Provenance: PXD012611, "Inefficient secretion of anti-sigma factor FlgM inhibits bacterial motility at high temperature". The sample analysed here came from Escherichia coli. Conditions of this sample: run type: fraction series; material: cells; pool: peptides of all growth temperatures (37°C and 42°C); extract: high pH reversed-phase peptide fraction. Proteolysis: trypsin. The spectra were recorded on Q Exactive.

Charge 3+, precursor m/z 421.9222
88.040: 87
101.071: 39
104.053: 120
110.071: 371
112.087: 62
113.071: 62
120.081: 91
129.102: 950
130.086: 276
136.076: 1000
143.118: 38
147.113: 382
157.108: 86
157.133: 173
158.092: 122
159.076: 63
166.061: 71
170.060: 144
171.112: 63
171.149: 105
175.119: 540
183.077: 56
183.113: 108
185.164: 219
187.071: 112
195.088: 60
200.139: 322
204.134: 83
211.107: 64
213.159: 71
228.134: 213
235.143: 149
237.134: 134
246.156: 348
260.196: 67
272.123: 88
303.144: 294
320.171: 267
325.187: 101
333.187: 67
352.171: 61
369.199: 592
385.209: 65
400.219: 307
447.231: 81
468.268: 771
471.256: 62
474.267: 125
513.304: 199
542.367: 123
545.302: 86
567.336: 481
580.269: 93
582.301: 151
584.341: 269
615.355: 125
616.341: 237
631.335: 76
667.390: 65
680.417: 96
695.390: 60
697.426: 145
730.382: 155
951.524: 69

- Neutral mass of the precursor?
  It is 1262.745 Da, since (m/z − 1.00728) × 3 gives that value.

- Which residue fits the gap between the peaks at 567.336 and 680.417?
  The difference is 113.081, which corresponds to leucine or isoleucine (L/I), residue mass 113.084.

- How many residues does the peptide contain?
  12 amino acid residues.

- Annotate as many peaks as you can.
  175.119 = y1 | 369.199 = y3 | 468.268 = y4 | 567.336 = y5 | 680.417 = y6 | 584.341 = b6 | 697.426 = b7 | 157.108 = y1-H2O | 158.092 = y1-NH3 | 352.171 = y3-NH3 | 157.133 = a2 | 272.123 = int N[+0.9840]GV | 385.209 = int N[+0.9840]GVI | 400.219 = int KN[+0.9840]GV | 110.071 = H immonium | 112.087 = R-NH3 immonium

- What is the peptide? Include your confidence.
  1. IAKN[+0.9840]GVIVVGHR (prob. 0.95)